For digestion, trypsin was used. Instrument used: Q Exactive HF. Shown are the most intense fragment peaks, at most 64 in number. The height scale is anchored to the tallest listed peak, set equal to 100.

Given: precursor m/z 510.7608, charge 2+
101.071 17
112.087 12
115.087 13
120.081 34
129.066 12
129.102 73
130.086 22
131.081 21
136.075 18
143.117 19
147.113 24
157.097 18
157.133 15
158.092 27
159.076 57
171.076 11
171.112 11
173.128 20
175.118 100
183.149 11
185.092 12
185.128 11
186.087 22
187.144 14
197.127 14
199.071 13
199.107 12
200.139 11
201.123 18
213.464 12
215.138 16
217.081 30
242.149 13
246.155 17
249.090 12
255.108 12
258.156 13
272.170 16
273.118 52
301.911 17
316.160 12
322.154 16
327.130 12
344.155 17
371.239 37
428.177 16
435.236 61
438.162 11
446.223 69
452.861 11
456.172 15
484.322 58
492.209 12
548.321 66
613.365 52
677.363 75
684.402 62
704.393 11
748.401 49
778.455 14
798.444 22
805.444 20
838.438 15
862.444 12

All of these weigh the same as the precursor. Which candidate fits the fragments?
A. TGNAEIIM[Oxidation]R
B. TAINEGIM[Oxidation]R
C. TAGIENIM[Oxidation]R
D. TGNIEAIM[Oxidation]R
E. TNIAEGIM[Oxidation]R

A, TGNAEIIM[Oxidation]R.

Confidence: 0.99
Peaks accounted for: 175.118 [y1+] | 322.154 [y2+] | 435.236 [y3+] | 548.321 [y4+] | 677.363 [y5+] | 748.401 [y6+] | 862.444 [y7+] | 159.076 [b2+] | 273.118 [b3+] | 344.155 [b4+] | 158.092 [y1-NH3+] | 258.156 [y2-CH4SO+] | 371.239 [y3-CH4SO+] | 484.322 [y4-CH4SO+] | 613.365 [y5-CH4SO+] | 684.402 [y6-CH4SO+] | 798.444 [y7-CH4SO+] | 255.108 [b3-H2O+] | 327.130 [b4-NH3+] | 456.172 [b5-NH3+] | 131.081 [a2+] | 316.160 [a4+] | 112.087 [immonium R-NH3]